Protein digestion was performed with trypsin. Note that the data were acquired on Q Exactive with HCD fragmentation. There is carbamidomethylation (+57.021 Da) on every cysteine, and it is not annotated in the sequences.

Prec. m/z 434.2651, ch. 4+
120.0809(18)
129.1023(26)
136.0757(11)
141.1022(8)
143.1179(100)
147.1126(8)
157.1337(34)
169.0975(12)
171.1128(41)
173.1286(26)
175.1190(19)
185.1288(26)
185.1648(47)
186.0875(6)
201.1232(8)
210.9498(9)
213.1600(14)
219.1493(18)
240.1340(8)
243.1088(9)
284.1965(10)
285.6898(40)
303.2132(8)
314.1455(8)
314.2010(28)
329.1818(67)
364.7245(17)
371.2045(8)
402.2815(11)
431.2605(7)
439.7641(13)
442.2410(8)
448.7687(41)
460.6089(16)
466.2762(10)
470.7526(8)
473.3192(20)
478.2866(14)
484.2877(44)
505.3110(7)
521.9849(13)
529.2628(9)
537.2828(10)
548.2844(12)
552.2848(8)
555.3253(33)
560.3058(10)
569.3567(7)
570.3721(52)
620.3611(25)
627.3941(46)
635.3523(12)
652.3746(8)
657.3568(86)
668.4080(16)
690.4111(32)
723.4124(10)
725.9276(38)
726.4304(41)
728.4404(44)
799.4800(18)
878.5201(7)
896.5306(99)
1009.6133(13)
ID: AVIAGGQKLPATGPAVKR, firm
Modifications: none | Formula: C77H136N24O21 | Theoretical neutral mass: 1733.0312 Da | Precursor mass error: +0.1 ppm | Bond coverage: 14 of 17 | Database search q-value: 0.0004
Ions assigned:
  143.1179 a2
  896.5306 y9
  570.3721 y5
  185.1648 internal-VI-CO
  627.3941 y6
  728.4404 y7
  484.2877 y15+++
  448.7687 y9++
  726.4304 y15++ iso1
  171.1128 b2
  285.6898 y5++
  725.9276 y15++
  157.1337 internal-IA-CO
  690.4111 y14++
  314.2010 y6++
  185.1288 internal-IA
  473.3192 y4
  175.1190 y1
  799.4800 y8
  364.7245 y7++
  460.6089 y14+++
  213.1600 internal-VI
  439.7641 y9-H2O++
  521.9849 y16+++
  1009.6133 y10
  169.0975 internal-PA
  402.2815 y3
  284.1965 b3
  243.1088 internal-GGQ
  303.2132 y2
  314.1455 internal-AGGQ
  371.2045 internal-GGQK
  141.1022 internal-PA-CO
  505.3110 y10++
  569.3567 y11++
  878.5201 y9-H2O
  186.0875 internal-GQ